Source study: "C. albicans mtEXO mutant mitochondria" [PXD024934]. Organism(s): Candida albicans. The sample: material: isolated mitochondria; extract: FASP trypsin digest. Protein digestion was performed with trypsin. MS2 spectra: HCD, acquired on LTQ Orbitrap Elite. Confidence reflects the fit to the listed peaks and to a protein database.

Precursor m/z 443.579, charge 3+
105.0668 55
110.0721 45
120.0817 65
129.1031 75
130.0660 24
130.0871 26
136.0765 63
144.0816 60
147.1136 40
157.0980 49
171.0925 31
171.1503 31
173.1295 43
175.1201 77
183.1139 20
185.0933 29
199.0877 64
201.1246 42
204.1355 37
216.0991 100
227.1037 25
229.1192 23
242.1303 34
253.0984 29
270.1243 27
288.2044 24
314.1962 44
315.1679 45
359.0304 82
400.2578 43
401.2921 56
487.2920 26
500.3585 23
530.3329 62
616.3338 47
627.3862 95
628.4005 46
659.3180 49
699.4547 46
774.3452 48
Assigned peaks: 175.12 y1 +R, 288.20 y2 +I, 401.29 y3 +I, 530.33 y4 +E, 627.39 y5 +P, 314.20 y5 2+, 216.10 b2 +SQ, 315.17 b3 +V
Putative peptide: SQVVSNSPEIIR
Probability correct: 99%
Elemental formula: C56H97N17O20; Calculated monoisotopic mass: 1327.7096 Da; Share of listed intensity explained: 27%; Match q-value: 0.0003; Source protein: Acetyl-CoA hydrolase (ACH1, P83773); Precursor neutral mass: 1327.715 Da